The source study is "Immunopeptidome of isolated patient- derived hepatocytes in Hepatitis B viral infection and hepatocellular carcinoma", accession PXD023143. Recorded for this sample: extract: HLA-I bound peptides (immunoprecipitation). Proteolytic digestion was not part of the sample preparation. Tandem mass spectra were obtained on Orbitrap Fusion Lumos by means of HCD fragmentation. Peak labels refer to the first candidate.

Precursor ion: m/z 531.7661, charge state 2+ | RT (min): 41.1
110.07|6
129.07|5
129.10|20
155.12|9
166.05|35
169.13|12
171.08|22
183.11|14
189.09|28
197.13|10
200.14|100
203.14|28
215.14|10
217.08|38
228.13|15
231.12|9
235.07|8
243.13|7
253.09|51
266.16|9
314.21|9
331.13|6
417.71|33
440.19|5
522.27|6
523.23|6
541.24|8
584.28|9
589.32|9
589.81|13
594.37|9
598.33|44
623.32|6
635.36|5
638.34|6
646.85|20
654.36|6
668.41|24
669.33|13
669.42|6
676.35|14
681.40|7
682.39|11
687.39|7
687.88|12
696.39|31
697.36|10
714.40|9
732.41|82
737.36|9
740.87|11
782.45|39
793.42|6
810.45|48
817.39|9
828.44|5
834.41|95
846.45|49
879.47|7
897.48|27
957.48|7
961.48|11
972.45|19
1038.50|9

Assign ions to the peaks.
166.05: y1+, 189.09: a2+, 217.08: b2+, 235.07: y2-H2O+, 253.09: y2+, 314.21: LLS internal, 331.13: b3+, 584.28: b5+, 635.36: y5+, 668.41: y6-CH4SO+, 697.36: b6+, 714.40: y6-H2O+, 732.41: y6+, 782.45: a7+, 793.42: b7-NH3+, 810.45: b7+, 828.44: y7-H2O+, 846.45: y7+, 879.47: b8-H2O+, 897.48: b8+, 961.48: y8+

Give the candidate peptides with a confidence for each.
{"TDNPRLLSM[+15.9949]": 0.99}

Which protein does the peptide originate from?
Proto-oncogene c-Rel (REL, Q04864), residues 509 to 517.

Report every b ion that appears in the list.
b2, b3, b5, b6, b7 and b8.

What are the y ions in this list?
y1, y2, y5, y6, y7 and y8.

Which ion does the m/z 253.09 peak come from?
m/z 253.09: y2+, the last 2 residues (SM), charge 1+.